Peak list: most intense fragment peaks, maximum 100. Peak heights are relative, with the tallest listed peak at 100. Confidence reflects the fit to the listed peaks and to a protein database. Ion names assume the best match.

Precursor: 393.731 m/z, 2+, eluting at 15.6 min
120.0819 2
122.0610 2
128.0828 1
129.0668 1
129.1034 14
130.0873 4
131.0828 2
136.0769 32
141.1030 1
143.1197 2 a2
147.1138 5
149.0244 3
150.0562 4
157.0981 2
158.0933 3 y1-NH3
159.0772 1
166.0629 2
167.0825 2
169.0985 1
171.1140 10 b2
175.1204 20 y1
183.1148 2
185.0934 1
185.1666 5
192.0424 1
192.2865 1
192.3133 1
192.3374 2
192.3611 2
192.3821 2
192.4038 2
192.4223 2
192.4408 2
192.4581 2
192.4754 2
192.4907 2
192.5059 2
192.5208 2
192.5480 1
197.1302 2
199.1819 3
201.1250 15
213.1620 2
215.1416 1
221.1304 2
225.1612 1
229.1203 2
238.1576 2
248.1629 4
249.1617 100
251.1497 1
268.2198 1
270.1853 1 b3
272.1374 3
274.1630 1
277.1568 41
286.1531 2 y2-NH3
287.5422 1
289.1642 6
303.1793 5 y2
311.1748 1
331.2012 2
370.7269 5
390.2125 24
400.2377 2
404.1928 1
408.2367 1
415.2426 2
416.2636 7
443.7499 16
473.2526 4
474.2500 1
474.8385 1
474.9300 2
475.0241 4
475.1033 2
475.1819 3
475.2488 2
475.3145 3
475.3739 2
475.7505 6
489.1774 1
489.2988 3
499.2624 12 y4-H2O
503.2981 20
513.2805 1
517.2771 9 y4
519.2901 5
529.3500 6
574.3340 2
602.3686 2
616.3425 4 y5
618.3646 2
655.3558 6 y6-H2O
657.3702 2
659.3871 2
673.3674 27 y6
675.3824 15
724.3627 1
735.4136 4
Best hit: LGVDVQR
ID confidence: good, 95%
Close rivals: none in contention
PTMs: none
Formula: C33H59N11O11
Theoretical neutral mass: 785.4396 Da
Explained intensity: 18%
Precursor neutral mass: 785.447 Da
Order taken from the database: D4-V5

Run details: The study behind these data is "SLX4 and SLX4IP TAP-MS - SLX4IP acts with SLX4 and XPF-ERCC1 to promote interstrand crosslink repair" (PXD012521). Species of origin: Homo sapiens. Experimental condition: strain: HEK293T; material: cells; treatment: mitomycin C; dose: 100 ng/ml; time: 24 h; extract: tandem affinity purification (streptavidin and S-protein beads). Proteins were cut into peptides with trypsin. Acquired on Q Exactive with HCD.